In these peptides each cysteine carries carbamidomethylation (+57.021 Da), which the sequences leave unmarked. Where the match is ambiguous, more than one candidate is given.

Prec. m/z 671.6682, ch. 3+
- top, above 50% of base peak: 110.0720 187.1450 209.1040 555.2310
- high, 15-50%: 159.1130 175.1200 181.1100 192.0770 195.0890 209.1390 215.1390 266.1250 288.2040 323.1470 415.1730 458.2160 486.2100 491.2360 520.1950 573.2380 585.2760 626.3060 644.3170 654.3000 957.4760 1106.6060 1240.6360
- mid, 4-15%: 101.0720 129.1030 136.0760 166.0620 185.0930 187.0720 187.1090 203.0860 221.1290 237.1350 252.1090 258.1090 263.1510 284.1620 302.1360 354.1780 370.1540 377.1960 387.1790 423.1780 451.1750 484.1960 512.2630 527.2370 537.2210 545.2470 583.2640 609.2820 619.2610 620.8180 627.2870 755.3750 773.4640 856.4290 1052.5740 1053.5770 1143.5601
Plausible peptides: {"TISVDAADPSVTTGISAHDR": "very likely, 90%"}
Modifications: none | Formula: C83H137N25O33 | Error: +0.8 ppm | Intensity explained: 27% | Protein match: 3,4-dihydroxy-2-butanone 4-phosphate synthase (NCU05983, Q7S213) | Position in protein: 97-116 | Taxon: Neurospora crassa | Peptide ends: one end was not made by the enzyme
Identified fragments: y(1)+ +R 175.1200, y(5)+ 585.2760, y(7)+ +GI 755.3750, y(8)+ +T 856.4290, y(9)+ +T 957.4760, y(11)+ +SV 1143.5601, y(12)+ +P 1240.6360, y(12)++ 620.8180, b(2)+ +TI 215.1390, b(3)-H2O+ 284.1620, a(2)+ 187.1450, DAA internal 258.1090, SVD internal 302.1360, imm H 110.0720

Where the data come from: The analysed material came from Neurospora crassa. The digesting enzyme was trypsin. The spectra were recorded on Q Exactive.